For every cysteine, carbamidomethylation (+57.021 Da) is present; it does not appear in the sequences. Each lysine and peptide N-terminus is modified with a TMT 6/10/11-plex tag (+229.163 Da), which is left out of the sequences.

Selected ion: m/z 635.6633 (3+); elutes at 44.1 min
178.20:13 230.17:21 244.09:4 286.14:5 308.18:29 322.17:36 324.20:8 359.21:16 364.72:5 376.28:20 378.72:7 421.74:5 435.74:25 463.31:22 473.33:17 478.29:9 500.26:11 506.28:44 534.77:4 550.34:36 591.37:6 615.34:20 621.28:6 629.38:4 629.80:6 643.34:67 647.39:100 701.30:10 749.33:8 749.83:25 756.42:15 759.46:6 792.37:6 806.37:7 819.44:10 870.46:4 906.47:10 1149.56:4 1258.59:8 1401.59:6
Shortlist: {"EFHLNESGDPSSK": 0.99}
Modifications: only the fixed ones; Share of listed intensity explained: 78%; Measured neutral mass: 1903.968 Da; Order taken from the database: G8-D9
Assigned peaks: {"y1": 376.28, "y2": 463.31, "y3": 550.34, "y4": 647.39, "y4 2+": 324.20, "y6": 819.44, "y7": 906.47, "y9": 1149.56, "b1": 359.21, "b2": 506.28, "b3": 643.34, "b3 2+": 322.17, "b4": 756.42, "b4 2+": 378.72, "b5": 870.46, "b5 2+": 435.74, "b6 2+": 500.26, "b9": 1258.59, "b9 2+": 629.80, "y4-H2O": 629.38, "b7-H2O 2+": 534.77, "b9-NH3 2+": 621.28, "a2": 478.29, "a3": 615.34, "internal NE": 244.09, "intact tag": 230.17}

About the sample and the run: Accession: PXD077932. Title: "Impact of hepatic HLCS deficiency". Sample source (organism): Mus musculus. Sample conditions: run type: fraction series; material: liver; genotype: Hlcs floxed; time: 24 h fasted; tmt mix: eGFP-injected control and iCre-injected Hlcs liver knockout; fraction: 14. Digestion was done with trypsin. Precursors were fragmented using HCD; instrument: Orbitrap Fusion Lumos.